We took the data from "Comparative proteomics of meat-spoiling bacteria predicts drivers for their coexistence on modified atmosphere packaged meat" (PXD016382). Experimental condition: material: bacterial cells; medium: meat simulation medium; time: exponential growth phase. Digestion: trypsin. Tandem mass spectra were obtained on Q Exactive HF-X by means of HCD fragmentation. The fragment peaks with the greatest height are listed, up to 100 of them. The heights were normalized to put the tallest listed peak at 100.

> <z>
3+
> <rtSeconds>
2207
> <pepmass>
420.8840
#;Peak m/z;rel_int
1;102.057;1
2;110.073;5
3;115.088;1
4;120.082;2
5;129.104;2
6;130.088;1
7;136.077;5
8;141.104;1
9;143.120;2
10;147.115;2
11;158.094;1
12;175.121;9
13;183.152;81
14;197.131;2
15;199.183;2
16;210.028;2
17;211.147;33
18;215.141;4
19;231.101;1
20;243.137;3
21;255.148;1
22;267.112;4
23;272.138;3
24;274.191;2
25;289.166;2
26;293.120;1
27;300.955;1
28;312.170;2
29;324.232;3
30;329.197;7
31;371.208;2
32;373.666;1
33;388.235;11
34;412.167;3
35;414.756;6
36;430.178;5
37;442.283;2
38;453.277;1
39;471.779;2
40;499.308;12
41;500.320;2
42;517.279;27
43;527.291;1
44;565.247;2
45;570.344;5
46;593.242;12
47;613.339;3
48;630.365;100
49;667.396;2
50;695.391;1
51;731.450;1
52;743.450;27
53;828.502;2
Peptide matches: {"HEYYPAGLGPR at M+1": "highly likely, 90%"}
Mods: none | Chemical formula: C58H82N16O16 | Calculated mass: 1258.6095 Da | Share of listed intensity explained: 19% | Measured neutral mass: 1259.630 Da (M+1 peak) | Order taken from the database: H1-E2, G9-P10
Ions assigned: 102.057 (Imm-E), 110.073 (Imm-H), 136.077 (Imm-Y), 158.094 (y1-17), 175.121 (y1), 255.148 (y2-17), 267.112 (b2), 312.170 (y3-17), 329.197 (y3), 412.167 (b3-18), 430.178 (b3), 442.283 (y4), 499.308 (y5), 565.247 (a4), 570.344 (y6), 593.242 (b4), 667.396 (y7)